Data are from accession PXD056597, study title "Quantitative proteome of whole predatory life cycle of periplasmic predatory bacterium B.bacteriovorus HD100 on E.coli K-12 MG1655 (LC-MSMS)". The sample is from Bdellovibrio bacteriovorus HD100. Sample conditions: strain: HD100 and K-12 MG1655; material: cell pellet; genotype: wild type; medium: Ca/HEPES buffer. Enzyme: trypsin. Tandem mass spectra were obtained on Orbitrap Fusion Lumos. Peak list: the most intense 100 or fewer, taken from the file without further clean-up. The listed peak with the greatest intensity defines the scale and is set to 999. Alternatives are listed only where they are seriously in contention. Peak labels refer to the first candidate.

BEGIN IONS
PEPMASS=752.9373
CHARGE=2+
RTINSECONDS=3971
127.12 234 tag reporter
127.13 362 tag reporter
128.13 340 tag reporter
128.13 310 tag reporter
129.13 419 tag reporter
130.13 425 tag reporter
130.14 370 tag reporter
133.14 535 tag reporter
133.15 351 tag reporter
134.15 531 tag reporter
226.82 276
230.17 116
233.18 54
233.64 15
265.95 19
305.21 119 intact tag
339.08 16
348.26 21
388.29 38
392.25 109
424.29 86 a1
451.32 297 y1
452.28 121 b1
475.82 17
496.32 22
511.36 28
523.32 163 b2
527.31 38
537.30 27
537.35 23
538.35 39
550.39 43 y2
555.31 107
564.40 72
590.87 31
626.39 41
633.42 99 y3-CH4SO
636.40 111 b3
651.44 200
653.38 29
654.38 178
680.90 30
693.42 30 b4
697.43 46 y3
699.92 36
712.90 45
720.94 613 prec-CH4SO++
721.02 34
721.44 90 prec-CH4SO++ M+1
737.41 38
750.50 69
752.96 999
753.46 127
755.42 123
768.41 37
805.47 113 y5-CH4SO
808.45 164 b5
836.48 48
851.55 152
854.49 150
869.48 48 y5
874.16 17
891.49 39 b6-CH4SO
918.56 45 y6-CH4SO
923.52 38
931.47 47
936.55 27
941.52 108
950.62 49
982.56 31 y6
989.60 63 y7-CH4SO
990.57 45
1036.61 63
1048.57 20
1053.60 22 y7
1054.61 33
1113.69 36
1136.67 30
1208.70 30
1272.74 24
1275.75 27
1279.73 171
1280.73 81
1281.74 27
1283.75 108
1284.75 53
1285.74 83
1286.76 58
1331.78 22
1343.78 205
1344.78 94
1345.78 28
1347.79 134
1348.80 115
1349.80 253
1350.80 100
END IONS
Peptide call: [+304.2071]-FAIGDM[+15.9949]VK[+304.2071]
Probability correct: 0.99
Lower-ranked matches: none close
Mods: a TMTpro tag on the N-terminus, oxidation on M6 and a TMTpro tag on K8
Molecular formula: C56[13C]14H115N11[15N]4O18S
Error: -1.1 ppm
Matched intensity: 53%
Backbone bonds with an ion: 7 of 7
Source protein: Tetratricopeptide repeat protein (Bd0831, Q6MPL8)
Location: 436-443
Protein's organism: Bdellovibrio bacteriovorus
Neutral mass: 1503.860 Da
Stretches of unproven order: none
Probable second peptide in the scan: [+304.2071]-SYVTVSLK[+304.2071] (2+, m/z 752.96): 555.31 = b2; 564.40 = y2; 651.44 = y3; 654.38 = b3; 750.50 = y4; 755.42 = b4; 851.55 = y5; 854.49 = b5; 941.52 = b6; 950.62 = y6; 1054.61 = b7; 1113.69 = y7